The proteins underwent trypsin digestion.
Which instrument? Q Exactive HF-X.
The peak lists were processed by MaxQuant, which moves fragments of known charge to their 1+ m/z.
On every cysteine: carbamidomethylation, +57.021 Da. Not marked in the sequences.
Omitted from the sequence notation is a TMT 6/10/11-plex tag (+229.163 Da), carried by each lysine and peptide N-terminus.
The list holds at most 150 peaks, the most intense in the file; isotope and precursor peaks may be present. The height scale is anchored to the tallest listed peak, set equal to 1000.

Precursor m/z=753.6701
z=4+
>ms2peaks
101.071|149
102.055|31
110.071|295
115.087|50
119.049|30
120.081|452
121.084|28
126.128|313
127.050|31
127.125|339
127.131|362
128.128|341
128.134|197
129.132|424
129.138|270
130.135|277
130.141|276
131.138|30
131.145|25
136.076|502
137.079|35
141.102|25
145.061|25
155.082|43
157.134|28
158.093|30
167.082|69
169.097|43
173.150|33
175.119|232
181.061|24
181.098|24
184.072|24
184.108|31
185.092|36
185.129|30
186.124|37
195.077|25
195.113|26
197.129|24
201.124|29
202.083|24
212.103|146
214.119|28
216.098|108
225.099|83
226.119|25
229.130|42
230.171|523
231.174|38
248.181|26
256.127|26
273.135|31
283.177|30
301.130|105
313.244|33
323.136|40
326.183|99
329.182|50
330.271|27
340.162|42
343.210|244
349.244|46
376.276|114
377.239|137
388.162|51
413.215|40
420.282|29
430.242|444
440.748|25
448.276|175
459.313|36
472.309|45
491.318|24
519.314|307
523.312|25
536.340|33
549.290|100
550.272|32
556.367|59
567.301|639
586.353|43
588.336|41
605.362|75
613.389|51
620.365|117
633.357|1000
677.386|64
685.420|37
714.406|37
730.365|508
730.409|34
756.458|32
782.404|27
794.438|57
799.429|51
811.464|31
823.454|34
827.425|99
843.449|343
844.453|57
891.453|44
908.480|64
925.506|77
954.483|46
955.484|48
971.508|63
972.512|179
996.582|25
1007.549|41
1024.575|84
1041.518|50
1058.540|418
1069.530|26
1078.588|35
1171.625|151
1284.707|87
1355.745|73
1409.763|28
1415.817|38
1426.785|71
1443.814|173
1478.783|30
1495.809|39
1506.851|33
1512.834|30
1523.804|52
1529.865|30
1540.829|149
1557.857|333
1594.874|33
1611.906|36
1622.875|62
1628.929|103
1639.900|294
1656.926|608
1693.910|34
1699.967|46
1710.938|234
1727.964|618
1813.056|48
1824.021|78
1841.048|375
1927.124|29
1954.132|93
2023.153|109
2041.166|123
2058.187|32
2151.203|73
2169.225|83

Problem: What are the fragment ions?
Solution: imm. Q (101.071); imm. H (110.071); imm. F (120.081); imm. F M+1 (121.084); tag reporter (126.128); tag reporter (127.125); tag reporter (127.131); tag reporter (128.128); tag reporter (128.134); tag reporter (129.132); tag reporter (129.138); tag reporter (130.135); tag reporter (130.141); tag reporter (131.138); tag reporter (131.145); imm. Y (136.076); imm. Y M+1 (137.079); int. PA-CO (141.102); int. AL-CO (157.134); y1-NH3 (158.093); int. SP-H2O (167.082); int. PA (169.097); y1 (175.119); int. NP-CO (184.108); int. SP (185.092); int. AL (185.129); int. NV-CO (186.124); int. LS (201.124); int. NP (212.103); int. NV (214.119); int. SQ (216.098); int. HS (225.099); y2-NH3 (229.130); intact tag (230.171); intact tag M+1 (231.174); int. SPA (256.127); int. YH-CO (273.135); int. YH (301.130); y3-NH3 (326.183); int. LSQ (329.182); int. PNQ (340.162); y3 (343.210); a1 (349.244); b1 (377.239); int. YHS (388.162); y4-NH3 (413.215); a2 (420.282); y4 (430.242); b2 (448.276); int. NK (472.309); a3 (491.318); b3 (519.314); y5-H2O (549.290); y5-NH3 (550.272); y5 (567.301); int. NKN (586.353); a4 (605.362); b4 (633.357); int. NKNV (685.420); int. NQNK (714.406); y6 (730.365); b5 (730.409); int. PNQNK (811.464); b6-NH3 (827.425); y7 (843.449); y7 M+1 (844.453); int. PNQNKN (925.506); b7-NH3 (955.484); y8 (971.508); b7 (972.512); y9-NH3 (1041.518); y9 (1058.540); b8-NH3 (1069.530); y10 (1171.625); y11 (1284.707); y12 (1355.745); a9 (1415.817); b9-NH3 (1426.785); b9 (1443.814); a10 (1529.865); b10-NH3 (1540.829); b10 (1557.857); a11 (1628.929); b11-NH3 (1639.900); b11 (1656.926); a12 (1699.967); b12-NH3 (1710.938); b12 (1727.964); a13 (1813.056); b13-NH3 (1824.021); b13 (1841.048); b14 (1954.132); b15-H2O (2023.153); b15 (2041.166); b16-H2O (2151.203); b16 (2169.225)

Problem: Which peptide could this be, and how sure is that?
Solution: FAANPNQNKNVALLSQLYHSPAR, probability 99%